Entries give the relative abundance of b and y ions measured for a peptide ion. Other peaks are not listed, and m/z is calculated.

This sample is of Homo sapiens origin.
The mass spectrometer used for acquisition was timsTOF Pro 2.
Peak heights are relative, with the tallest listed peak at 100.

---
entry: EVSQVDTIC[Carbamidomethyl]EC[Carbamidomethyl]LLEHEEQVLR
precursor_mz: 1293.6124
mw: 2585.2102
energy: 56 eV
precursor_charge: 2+
mass_to_charge: [515.330,543.277,759.352,872.436,910.474,1039.517,1152.601]
ab: [86,78,100,68,62,43,56]
ann: ["y4","b5","b7","b8","y7","y8","y9"]

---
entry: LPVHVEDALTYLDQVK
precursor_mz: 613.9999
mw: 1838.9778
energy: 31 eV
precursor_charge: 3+
mass_to_charge: [431.227,433.735,489.267,538.293,546.340,602.351,765.414,790.409,861.446,866.462,974.531,1075.578,1238.642]
ab: [71,91,70,66,59,88,61,33,100,42,32,38,52]
ann: ["b8^2+","y7^2+","y4","b10^2+","b5","y5","y6","b7","b8","y7","b9","b10","b11"]

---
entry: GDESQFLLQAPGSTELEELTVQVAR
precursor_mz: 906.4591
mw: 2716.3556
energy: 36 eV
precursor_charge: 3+
mass_to_charge: [345.224,473.283,572.352,579.330,673.399,777.341,814.928,850.447,890.425,914.476,915.526,971.018,1018.484,1027.560,1089.521,1157.652]
ab: [38,43,44,54,54,19,52,100,17,15,27,39,53,17,33,4]
ann: ["y3","y4","y5","y10^2+","y6","b7","y15^2+","y16^2+","b8","y17^2+","y8","y18^2+","b9","y19^2+","b10","y10"]

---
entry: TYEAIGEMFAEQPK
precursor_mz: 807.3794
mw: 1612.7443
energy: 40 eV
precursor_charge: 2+
mass_to_charge: [372.224,394.161,465.198,501.267,572.304,578.282,635.304,719.372,850.413,979.455,1036.477,1149.561,1220.598]
ab: [44,63,57,39,49,100,34,45,47,10,67,63,26]
ann: ["y3","b3","b4","y4","y5","b5","b6","y6","y7","y8","y9","y10","y11"]

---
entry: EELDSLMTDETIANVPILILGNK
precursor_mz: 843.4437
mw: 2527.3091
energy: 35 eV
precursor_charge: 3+
mass_to_charge: [318.177,372.177,431.261,434.287,487.203,544.345,574.235,576.361,657.429,687.320,805.462,818.360,855.985,867.566,919.408,921.506,966.635,1034.435,1080.678,1151.715,1163.477,1264.525,1264.799,1365.846,1448.646]
ab: [11,17,17,22,14,10,14,10,20,23,13,22,20,100,16,17,14,9,35,27,18,21,9,9,4]
ann: ["y3","b3","y4","y8^2+","b4","y5","b5","y11^2+","y6","b6","y15^2+","b7","y16^2+","y8","b8","y17^2+","y9","b9","y10","y11","b10","b11","y12","y13","b13"]

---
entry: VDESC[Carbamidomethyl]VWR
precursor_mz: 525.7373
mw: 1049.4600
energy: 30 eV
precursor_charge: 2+
mass_to_charge: [361.198,620.297,707.329,836.372,951.399]
ab: [52,40,100,32,40]
ann: ["y2","y4","y5","y6","y7"]

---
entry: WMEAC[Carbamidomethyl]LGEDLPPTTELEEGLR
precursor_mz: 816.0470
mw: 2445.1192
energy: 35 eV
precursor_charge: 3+
mass_to_charge: [345.224,447.170,474.267,518.207,524.269,572.796,603.310,621.322,677.864,678.237,716.394,791.321,845.436,848.343,946.484,1092.412,1144.584,1205.497,1241.637]
ab: [27,27,17,22,18,28,20,100,15,20,37,52,24,13,5,19,19,21,11]
ann: ["y3","b3","y4","b4","y9^2+","y10^2+","y5","y11^2+","y12^2+","b5","y6","b6","y7","b7","y8","b9","y10","b10","y11"]